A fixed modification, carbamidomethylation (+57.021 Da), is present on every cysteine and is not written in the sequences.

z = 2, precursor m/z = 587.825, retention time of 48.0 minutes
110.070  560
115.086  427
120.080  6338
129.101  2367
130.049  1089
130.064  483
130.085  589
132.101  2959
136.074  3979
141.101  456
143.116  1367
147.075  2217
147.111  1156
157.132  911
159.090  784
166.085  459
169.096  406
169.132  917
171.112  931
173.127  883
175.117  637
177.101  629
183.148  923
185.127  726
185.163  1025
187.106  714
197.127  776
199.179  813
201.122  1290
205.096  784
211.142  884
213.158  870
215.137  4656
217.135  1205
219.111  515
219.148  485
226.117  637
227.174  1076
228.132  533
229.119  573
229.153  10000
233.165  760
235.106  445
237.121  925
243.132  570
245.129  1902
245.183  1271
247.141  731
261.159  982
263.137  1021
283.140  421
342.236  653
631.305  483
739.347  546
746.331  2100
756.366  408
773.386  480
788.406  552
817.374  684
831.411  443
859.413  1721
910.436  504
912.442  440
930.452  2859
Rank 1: KEMLEDIAIL
Confidence in the match: high
Mods: none; Elemental formula: C52H91N11O17S; Theoretical neutral mass: 1173.6315 Da; Share of listed intensity explained: 16%; Bonds covered: 5 of 9; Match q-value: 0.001; Measured neutral mass: 1173.635 Da; Peptide ends: one end was not made by the enzyme; Order taken from the database: K1-E5
Annotated peaks: 132.10 (y1+), 245.18 (y2+), 631.31 (b5+), 746.33 (b6+), 859.41 (b7+), 930.45 (b8+), 227.17 (y2-H2O+), 912.44 (b8-H2O+)

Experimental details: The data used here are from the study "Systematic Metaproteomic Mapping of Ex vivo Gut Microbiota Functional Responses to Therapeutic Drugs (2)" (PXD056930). Recorded for this sample: organism: human gut metagenome; material: feces (ex vivo cultured gut microbiota). enzyme=trypsin. The instrument in this experiment was Orbitrap Exploris 480; ions were fragmented by HCD.